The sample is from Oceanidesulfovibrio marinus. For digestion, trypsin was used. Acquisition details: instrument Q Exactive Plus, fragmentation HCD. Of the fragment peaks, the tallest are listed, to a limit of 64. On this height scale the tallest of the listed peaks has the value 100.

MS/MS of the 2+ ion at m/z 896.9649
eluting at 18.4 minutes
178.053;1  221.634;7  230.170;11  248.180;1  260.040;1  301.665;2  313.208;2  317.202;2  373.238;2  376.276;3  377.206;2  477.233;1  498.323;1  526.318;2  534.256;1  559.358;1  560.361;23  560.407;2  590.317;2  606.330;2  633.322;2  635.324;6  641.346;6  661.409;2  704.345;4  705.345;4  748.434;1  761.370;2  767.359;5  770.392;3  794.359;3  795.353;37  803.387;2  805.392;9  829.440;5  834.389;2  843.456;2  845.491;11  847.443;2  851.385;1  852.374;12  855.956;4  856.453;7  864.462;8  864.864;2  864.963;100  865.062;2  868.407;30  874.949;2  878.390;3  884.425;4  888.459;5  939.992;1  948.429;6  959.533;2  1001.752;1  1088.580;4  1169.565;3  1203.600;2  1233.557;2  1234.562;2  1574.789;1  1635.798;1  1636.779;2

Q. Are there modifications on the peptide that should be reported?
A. Yes, a TMT 6/10/11-plex tag on the N-terminus, oxidation on M1 and a TMT 6/10/11-plex tag on K12.

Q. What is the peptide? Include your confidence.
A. (+229.16)-M(+15.99)NVDENPSTPSK(+229.16)
Match confidence: 99%

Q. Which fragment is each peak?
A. y1 = 376.28, y3 = 560.36, y4 = 661.41, y5 = 748.43, y6 = 845.49, y7 = 959.53, y8 = 1088.58, y9 = 1203.60, b1 = 377.21, b3 = 590.32, b4 = 705.35, b5 = 834.39, b6 = 948.43, b9 = 1233.56, b3-64 = 526.32, b4-64 = 641.35, b5-64 = 770.39, b9-64 = 1169.57, prec-64^2+ = 864.96, prec-17^2+ = 888.46, whole tag = 230.17, b9 isotope = 1234.56

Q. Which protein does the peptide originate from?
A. Thioredoxin (trxA, A0A6P1ZII2), residues 56 to 67.

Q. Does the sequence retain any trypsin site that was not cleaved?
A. Zero missed sites.

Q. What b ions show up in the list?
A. b1, b3, b4, b5, b6 and b9.

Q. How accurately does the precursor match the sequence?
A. theoretical_mz=896.9612; error=+4.1 ppm.